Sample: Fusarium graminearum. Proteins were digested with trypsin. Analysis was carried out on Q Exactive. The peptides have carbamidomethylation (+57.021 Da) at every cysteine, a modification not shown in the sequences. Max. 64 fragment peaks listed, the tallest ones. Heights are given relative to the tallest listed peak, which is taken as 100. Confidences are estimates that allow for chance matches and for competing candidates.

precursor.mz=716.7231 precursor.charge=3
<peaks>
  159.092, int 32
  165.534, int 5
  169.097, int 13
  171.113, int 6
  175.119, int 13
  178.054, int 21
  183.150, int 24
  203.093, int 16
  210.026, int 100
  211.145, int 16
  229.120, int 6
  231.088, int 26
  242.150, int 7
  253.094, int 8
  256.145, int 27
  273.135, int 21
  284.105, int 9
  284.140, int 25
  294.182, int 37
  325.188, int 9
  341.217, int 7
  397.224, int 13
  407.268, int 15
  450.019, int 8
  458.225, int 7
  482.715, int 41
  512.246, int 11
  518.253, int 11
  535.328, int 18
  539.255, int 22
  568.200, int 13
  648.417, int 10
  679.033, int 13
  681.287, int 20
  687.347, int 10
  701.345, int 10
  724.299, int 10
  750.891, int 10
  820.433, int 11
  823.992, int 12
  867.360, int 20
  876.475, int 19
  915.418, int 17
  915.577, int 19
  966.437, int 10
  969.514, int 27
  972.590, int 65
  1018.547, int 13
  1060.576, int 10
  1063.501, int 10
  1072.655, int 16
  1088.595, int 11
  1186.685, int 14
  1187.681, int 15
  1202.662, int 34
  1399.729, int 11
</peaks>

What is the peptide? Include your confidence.
LPWLDAEHDVGPAVLQIFK, probability 99%

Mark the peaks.
imm. W (159.092) | a2 (183.150) | b2 (211.145) | y2 (294.182) | VGPA internal (325.188) | VLQ internal (341.217) | b3 (397.224) | y3 (407.268) | y4 (535.328) | b9++ (539.255) | y5 (648.417) | y18+++ (679.033) | b13++ (701.345) | b14++ (750.891) | y16++ (876.475) | y8 (915.577) | y17++ (969.514) | y9 (972.590) | y11 (1186.685) | y11 iso1 (1187.681)